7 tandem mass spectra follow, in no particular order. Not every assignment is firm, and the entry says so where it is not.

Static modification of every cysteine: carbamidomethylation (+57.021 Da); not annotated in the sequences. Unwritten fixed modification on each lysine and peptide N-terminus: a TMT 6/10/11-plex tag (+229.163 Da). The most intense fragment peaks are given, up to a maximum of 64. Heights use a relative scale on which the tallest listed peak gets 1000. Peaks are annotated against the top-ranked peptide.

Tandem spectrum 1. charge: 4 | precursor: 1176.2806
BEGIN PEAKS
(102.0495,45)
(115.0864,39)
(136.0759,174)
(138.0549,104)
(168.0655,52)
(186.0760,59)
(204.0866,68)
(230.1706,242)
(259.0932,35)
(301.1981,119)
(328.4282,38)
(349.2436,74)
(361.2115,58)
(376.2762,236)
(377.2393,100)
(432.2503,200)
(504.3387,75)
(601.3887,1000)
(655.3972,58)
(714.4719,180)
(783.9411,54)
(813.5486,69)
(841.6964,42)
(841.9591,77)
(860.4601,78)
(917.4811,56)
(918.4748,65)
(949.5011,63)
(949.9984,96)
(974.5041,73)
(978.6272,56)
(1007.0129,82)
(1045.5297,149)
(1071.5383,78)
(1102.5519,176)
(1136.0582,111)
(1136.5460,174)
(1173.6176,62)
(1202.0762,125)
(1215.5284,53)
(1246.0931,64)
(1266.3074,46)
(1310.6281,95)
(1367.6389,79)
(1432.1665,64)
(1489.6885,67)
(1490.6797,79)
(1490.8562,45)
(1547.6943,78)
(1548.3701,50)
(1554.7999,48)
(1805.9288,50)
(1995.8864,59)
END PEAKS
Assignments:
m/z 376.2762: y1
m/z 504.3387: y2
m/z 601.3887: y3
m/z 301.1981: y3++
m/z 714.4719: y4
m/z 813.5486: y5
m/z 361.2115: b1
m/z 432.2503: b2
m/z 783.9411: b10++
m/z 949.5011: b13++
m/z 1007.0129: b14++
m/z 1071.5383: b15++
m/z 1136.0582: b16++
m/z 259.0932: internal EE
m/z 230.1706: tag ion
m/z 949.9984: b13++ isotope
Match: MAPPPKEVEEDSEDEEMSEDEDDS[+79.9663]SGEEEVVIPQK (0.30) / MAPPPKEVEEDSEDEEMSEDEDDSS[+79.9663]GEEEVVIPQK (0.30) / MAPPPKEVEEDSEDEEMS[+79.9663]EDEDDSSGEEEVVIPQK (0.25)
Same sequence; the site is what is uncertain.
Observed mass: 4701.093 Da

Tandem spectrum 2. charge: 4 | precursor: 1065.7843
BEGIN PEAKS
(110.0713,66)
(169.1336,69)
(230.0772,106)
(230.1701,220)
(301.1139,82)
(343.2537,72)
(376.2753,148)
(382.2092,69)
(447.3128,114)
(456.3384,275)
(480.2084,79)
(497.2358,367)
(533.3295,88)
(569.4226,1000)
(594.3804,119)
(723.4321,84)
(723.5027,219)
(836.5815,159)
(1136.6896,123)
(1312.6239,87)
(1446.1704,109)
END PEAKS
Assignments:
m/z 376.2753: y1
m/z 447.3128: y2
m/z 594.3804: y3
m/z 343.2537: b1
m/z 456.3384: b2
m/z 569.4226: b3
m/z 723.5027: b5
m/z 836.5815: b6
m/z 1136.6896: b9
m/z 1312.6239: y9-CH4SO
m/z 230.0772: internal ND
m/z 301.1139: internal NDA
m/z 382.2092: internal PGIN
m/z 497.2358: internal PGIND
m/z 110.0713: imm(H)
m/z 230.1701: tag ion
Match: ILIPGINDAVAPVTDEEHELYDHIDFDM[+15.9949]EEFAK (0.90)
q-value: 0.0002; Observed mass: 4259.108 Da; Order not fixed by the main ion series: P4-G5, N7-A9, V10-E30

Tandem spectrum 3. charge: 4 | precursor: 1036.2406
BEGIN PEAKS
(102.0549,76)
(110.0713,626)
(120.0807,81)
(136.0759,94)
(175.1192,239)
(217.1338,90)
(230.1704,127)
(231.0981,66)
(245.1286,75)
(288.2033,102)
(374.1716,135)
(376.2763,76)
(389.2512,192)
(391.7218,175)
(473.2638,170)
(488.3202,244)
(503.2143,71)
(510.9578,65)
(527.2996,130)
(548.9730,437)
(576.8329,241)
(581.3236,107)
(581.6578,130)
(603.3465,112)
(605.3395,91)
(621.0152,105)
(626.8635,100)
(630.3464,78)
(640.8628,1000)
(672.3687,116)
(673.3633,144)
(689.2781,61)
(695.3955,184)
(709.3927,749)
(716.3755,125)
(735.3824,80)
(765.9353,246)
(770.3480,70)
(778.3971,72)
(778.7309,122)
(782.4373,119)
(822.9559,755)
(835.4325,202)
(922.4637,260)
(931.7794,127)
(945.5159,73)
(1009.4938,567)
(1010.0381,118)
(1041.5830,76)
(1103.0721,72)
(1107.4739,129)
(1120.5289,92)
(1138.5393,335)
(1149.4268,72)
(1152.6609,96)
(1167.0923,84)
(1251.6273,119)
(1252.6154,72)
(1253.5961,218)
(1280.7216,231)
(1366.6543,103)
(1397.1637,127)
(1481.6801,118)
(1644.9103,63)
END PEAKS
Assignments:
m/z 175.1192: y1
m/z 288.2033: y2
m/z 389.2512: y3
m/z 488.3202: y4
m/z 603.3465: y5
m/z 770.3480: y6
m/z 1107.4739: y9
m/z 782.4373: b5
m/z 391.7218: b5++
m/z 527.2996: b8++
m/z 1152.6609: b9
m/z 576.8329: b9++
m/z 1280.7216: b10
m/z 640.8628: b10++
m/z 709.3927: b11++
m/z 473.2638: b11+++
m/z 765.9353: b12++
m/z 510.9578: b12+++
m/z 1644.9103: b13
m/z 822.9559: b13++
m/z 548.9730: b13+++
m/z 581.3236: b14+++
m/z 630.3464: b15+++
m/z 673.3633: b16+++
m/z 716.3755: b17+++
m/z 735.3824: b18+++
m/z 1167.0923: b19++
m/z 778.3971: b19+++
m/z 1397.1637: b23++
m/z 931.7794: b23+++
m/z 672.3687: y6-H3PO4
m/z 835.4325: y7-H3PO4
m/z 922.4637: y8-H3PO4
m/z 1009.4938: y9-H3PO4
m/z 1138.5393: y10-H3PO4
m/z 1251.6273: y11-H3PO4
m/z 1366.6543: y12-H3PO4
m/z 1481.6801: y13-H3PO4
m/z 217.1338: internal PF-CO
m/z 231.0981: internal ET
m/z 245.1286: internal PF
m/z 374.1716: internal PFE
m/z 503.2143: internal PFEE
m/z 689.2781: internal PFEEGE
m/z 102.0549: imm(E)
m/z 110.0713: imm(H)
m/z 120.0807: imm(F)
m/z 136.0759: imm(Y)
m/z 230.1704: tag ion
m/z 581.6578: b14+++ isotope
m/z 778.7309: b19+++ isotope
Match: SPRPDASIVQHINPFEEGETEDDLESSYS[+79.9663]DVTIR (0.99)
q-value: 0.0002; Organism: Rattus norvegicus; Observed mass: 4140.933 Da; Order not fixed by the main ion series: S1-D5, A6-I8, T20-D23, L24-E25, S26-Y28

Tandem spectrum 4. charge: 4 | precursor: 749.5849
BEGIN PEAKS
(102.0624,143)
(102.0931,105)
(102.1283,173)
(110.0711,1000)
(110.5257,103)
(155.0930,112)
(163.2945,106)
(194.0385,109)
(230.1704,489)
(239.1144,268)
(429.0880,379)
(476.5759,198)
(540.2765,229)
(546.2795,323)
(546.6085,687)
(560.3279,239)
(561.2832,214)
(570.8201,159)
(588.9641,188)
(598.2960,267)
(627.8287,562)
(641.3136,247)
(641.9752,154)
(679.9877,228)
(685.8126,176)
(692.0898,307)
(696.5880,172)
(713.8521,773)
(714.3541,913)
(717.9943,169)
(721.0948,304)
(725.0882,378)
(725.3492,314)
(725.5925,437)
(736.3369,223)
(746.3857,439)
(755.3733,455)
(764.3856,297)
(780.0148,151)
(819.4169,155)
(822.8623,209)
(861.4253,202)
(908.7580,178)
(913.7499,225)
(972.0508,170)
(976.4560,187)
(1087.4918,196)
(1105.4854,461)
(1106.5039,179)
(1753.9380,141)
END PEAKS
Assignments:
m/z 627.8287: b7++
m/z 713.8521: b9++
m/z 764.3856: b10++
m/z 598.2960: b12+++
m/z 641.3136: b13+++
m/z 717.9943: b15+++
m/z 780.0148: b17+++
m/z 560.3279: y3-H3PO4
m/z 746.3857: y5-H3PO4
m/z 861.4253: y6-H3PO4
m/z 976.4560: y7-H3PO4
m/z 1105.4854: y8-H3PO4
m/z 685.8126: y10-H3PO4++
m/z 736.3369: y11-H3PO4++
m/z 755.3733: b10-H2O++
m/z 725.0882: p-H3PO4++++
m/z 239.1144: internal TH
m/z 110.0711: imm(H)
m/z 230.1704: tag ion
m/z 714.3541: b9++ isotope
Match: EDKNGHDGDTHQEDDGEKS[+79.9663]D (0.90)
Observed mass: 2994.310 Da; Order not fixed by the main ion series: E1-D7, G8-D9, H11-Q12, G16-E17, K18-D20

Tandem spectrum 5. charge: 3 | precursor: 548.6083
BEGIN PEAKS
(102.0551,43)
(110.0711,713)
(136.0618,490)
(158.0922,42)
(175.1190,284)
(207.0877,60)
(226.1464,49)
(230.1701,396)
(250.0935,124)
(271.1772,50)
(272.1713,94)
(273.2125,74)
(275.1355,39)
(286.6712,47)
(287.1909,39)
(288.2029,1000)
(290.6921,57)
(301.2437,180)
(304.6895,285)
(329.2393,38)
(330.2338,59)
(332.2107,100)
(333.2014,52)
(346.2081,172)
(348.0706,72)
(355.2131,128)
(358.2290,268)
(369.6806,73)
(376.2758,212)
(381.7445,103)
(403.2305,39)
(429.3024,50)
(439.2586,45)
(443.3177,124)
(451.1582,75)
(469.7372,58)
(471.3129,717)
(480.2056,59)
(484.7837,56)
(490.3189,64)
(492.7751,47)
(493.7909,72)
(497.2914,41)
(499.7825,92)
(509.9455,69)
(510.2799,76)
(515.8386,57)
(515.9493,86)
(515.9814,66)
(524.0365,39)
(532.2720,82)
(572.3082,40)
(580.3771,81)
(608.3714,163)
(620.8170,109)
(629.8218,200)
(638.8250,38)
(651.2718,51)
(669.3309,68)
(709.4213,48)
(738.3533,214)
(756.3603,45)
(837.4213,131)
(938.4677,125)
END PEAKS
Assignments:
m/z 175.1190: y1
m/z 288.2029: y2
m/z 403.2305: y3
m/z 532.2720: y4
m/z 669.3309: y5
m/z 287.1909: b1
m/z 358.2290: b2
m/z 471.3129: b3
m/z 608.3714: b4
m/z 304.6895: b4++
m/z 709.4213: b5
m/z 355.2131: b5++
m/z 158.0922: y1-NH3
m/z 271.1772: y2-NH3
m/z 738.3533: y6-H3PO4
m/z 369.6806: y6-H3PO4++
m/z 837.4213: y7-H3PO4
m/z 938.4677: y8-H3PO4
m/z 469.7372: y8-H3PO4++
m/z 346.2081: b5-H2O++
m/z 439.2586: b7-H3PO4++
m/z 572.3082: b9-H3PO4++
m/z 629.8218: b10-H3PO4++
m/z 330.2338: a2
m/z 443.3177: a3
m/z 580.3771: a4
m/z 515.9493: p-H3PO4+++
m/z 102.0551: imm(E)
m/z 110.0711: imm(H)
m/z 230.1701: tag ion
Match: GALHTVS[+79.9663]HEDIR (0.99)
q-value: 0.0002; Observed mass: 1642.803 Da; Order not fixed by the main ion series: V6-S7

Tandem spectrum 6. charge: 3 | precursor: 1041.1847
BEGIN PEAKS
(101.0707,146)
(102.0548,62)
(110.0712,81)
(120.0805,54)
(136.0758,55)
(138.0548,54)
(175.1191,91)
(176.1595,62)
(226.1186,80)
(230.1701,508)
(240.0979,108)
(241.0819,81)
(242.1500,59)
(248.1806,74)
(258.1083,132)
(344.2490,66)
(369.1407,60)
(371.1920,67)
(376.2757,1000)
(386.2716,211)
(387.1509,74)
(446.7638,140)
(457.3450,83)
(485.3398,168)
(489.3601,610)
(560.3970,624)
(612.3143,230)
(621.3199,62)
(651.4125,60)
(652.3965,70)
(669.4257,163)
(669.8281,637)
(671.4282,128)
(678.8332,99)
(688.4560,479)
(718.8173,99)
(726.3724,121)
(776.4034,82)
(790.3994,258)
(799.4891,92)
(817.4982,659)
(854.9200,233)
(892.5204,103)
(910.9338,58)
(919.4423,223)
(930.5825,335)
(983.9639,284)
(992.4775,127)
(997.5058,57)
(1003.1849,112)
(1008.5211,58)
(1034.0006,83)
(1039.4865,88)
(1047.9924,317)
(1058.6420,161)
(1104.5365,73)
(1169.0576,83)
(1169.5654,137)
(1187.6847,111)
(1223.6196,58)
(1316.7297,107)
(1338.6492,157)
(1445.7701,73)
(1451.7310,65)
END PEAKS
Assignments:
m/z 175.1191: y1
m/z 1223.6196: b9
m/z 612.3143: b9++
m/z 1338.6492: b10
m/z 669.8281: b10++
m/z 1451.7310: b11
m/z 726.3724: b11++
m/z 790.3994: b12++
m/z 854.9200: b13-H2O++
m/z 1008.5211: p-H3PO4+++
m/z 110.0712: imm(H)
Match: AS[+79.9663]GVNTRIDDLQM[+15.9949]VLNQTEDHRQR (0.50) / ASGVNT[+79.9663]RIDDLQM[+15.9949]VLNQTEDHRQR (0.10)
Same sequence; the site is what is uncertain.
Observed mass: 3120.532 Da

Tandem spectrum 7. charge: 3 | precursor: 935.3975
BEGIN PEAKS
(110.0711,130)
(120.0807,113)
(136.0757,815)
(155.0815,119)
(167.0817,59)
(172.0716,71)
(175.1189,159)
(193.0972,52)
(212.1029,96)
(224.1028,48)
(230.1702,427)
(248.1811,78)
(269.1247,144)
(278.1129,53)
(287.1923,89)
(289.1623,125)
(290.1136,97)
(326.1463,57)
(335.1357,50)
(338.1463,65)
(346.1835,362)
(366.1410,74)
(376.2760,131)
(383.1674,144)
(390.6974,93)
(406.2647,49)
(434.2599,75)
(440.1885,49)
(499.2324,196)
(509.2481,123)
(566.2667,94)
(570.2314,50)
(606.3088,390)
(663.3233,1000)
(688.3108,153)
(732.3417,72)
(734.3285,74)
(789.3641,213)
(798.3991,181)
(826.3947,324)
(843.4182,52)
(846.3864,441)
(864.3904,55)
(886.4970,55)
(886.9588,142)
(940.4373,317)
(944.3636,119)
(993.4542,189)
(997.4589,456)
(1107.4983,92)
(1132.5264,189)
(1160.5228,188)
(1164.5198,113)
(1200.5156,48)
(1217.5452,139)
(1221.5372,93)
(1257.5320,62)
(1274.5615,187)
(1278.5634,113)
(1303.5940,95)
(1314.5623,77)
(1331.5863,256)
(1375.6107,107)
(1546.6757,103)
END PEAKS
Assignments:
m/z 175.1189: y1
m/z 289.1623: y3
m/z 346.1835: y4
m/z 509.2481: y5
m/z 566.2667: y6
m/z 944.3636: y10
m/z 287.1923: b1
m/z 434.2599: b2
m/z 606.3088: b4
m/z 826.3947: b6
m/z 940.4373: b7
m/z 997.4589: b8
m/z 1160.5228: b9
m/z 1217.5452: b10
m/z 1274.5615: b11
m/z 1331.5863: b12
m/z 732.3417: y8-H3PO4
m/z 789.3641: y9-H3PO4
m/z 846.3864: y10-H3PO4
m/z 993.4542: y11-H3PO4
m/z 1107.4983: y12-H3PO4
m/z 1164.5198: y13-H3PO4
m/z 1221.5372: y14-H3PO4
m/z 1278.5634: y15-H3PO4
m/z 1375.6107: y16-H3PO4
m/z 688.3108: y16-H3PO4++
m/z 1546.6757: y19-H3PO4
m/z 1200.5156: b10-NH3
m/z 1257.5320: b11-NH3
m/z 1314.5623: b12-NH3
m/z 406.2647: a2
m/z 798.3991: a6
m/z 1132.5264: a9
m/z 1303.5940: a12
m/z 155.0815: internal GP
m/z 172.0716: internal NG
m/z 212.1029: internal GGP
m/z 269.1247: internal GGGP
m/z 278.1129: internal YN
m/z 335.1357: internal GYN
m/z 383.1674: internal PGGGN
m/z 120.0807: imm(F)
m/z 136.0757: imm(Y)
m/z 230.1702: tag ion
Match: GFGDGYNGYGGGPGGGNFGGS[+79.9663]PGYGGGR (0.99)
Organism: Rattus norvegicus; Observed mass: 2803.171 Da; Order not fixed by the main ion series: G3-D4, G5-Y6, P13-F18, G19-P22

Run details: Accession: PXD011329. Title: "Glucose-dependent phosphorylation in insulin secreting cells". Species sampled: Rattus norvegicus. Enzyme: trypsin. For these measurements the instrument was LTQ Orbitrap Elite.